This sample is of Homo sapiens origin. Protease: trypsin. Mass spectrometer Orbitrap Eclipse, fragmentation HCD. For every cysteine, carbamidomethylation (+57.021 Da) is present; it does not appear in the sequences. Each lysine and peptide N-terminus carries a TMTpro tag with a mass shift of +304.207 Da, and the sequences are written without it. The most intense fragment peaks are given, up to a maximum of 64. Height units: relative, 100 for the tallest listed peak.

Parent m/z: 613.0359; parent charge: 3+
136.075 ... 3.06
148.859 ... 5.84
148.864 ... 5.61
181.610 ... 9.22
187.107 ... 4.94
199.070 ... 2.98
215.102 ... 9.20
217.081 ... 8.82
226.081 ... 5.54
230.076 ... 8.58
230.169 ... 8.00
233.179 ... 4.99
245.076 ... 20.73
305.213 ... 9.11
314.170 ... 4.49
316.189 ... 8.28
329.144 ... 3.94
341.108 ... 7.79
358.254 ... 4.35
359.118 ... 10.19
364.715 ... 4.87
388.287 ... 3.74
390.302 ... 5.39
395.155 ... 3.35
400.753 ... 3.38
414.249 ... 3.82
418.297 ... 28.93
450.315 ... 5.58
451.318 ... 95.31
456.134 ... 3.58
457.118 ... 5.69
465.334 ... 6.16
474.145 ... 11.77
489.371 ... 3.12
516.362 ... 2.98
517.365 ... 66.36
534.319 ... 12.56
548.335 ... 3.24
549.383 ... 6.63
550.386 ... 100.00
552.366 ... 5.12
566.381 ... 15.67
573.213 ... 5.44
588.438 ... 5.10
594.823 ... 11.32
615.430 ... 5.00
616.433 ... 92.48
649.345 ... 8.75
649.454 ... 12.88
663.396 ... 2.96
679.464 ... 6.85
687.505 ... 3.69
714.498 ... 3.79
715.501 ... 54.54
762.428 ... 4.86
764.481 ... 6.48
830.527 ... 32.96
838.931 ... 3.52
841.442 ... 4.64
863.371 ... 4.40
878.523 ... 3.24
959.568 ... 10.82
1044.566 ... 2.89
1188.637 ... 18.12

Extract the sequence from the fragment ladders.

Converting the precursor at m/z 613.0359 (3+) to neutral mass gives 1836.086 Da.

The y ions, taken from the C-terminus, build up from water plus a proton (19.018):
y1 451.318: +432.300 = K(+304.21)
y2 550.386: +99.068 = V
y3 649.454: +99.068 = V
y4 764.481: +115.027 = D
y5 878.523: +114.042 = N
MH+ exceeds the last y ion by 958.57, corresponding to residues left unassigned

b ladder as read from the N-terminus, with a proton (1.007) as the base:
b1 418.297: +417.290 = L/I with the terminal +304.21
b2 517.365: +99.068 = V
b3 616.433: +99.068 = V
b4 715.501: +99.068 = V
b5 830.527: +115.026 = D
b6 959.568: +129.041 = E
b8 1188.637: +229.069 = a gap that may be D + N (this step gives no order)
Last b ion to MH+ minus water: 630.45 = residues left unassigned

The matched peptide reads LVVVDENDVVK and has a calculated mass of 1836.085 Da. The ladders do not distinguish L from I.

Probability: 0.99
Assignments:
* 187.107 = int VD-CO
* 215.102 = int VD
* 217.081 = int DE-CO
* 230.076 = int ND
* 245.076 = int DE
* 305.213 = cleaved tag
* 314.170 = int VVD
* 329.144 = int NDV
* 341.108 = int DEN-H2O
* 359.118 = int DEN
* 390.302 = a1+
* 418.297 = b1+
* 451.318 = y1+
* 474.145 = int DEND
* 489.371 = a2+
* 517.365 = b2+
* 550.386 = y2+
* 588.438 = a3+
* 616.433 = b3+
* 649.454 = y3+
* 687.505 = a4+
* 715.501 = b4+
* 764.481 = y4+
* 830.527 = b5+
* 878.523 = y5+
* 959.568 = b6+
* 1188.637 = b8+